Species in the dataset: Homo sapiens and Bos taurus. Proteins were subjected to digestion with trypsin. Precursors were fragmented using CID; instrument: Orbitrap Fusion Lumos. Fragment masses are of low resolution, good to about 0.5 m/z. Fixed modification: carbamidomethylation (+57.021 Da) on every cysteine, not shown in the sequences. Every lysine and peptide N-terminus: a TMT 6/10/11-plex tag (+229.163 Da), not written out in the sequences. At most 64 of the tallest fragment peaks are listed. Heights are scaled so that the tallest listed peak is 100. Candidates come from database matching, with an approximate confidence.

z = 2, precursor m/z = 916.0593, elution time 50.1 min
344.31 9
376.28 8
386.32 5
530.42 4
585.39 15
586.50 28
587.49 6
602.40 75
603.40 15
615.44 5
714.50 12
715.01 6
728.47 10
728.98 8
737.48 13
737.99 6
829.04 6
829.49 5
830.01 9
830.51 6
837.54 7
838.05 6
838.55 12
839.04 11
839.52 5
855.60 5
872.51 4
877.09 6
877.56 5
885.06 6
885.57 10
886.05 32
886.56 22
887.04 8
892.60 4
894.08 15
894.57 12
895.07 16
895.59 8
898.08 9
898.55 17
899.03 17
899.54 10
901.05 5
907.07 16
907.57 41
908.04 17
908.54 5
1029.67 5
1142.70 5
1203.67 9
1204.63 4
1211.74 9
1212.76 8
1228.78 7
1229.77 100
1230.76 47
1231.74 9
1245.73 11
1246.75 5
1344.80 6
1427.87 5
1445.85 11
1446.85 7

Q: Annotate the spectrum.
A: y1 +K 376.28, y3 +PI 586.50, y5 +LR 855.60, y7 +SS 1029.67, y8 +L 1142.70, y9 +S 1229.77, y9^2 615.44, y10 +D 1344.80, y11 +T 1445.85, b1 +R 386.32, b3 +TD 602.40, b9 1245.73, b11^2 +PI 728.47, y5-H2O 837.54, y5-NH3 838.55, y9-H2O 1211.74, y11-H2O^2 714.50, b3-NH3 585.39, b6-NH3 872.51, b9-NH3 1228.78, p-H2O^2 907.07, p-NH3^2 908.04, y3 M+1 587.49, b3 M+1 603.40, y9 M+1 1230.76, b9 M+1 1246.75, y11 M+1 1446.85

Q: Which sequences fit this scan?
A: RTDSLSSLRPIK, 99%

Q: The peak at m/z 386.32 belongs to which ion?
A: m/z 386.32, ion b1, the first residue (R), charge 1+.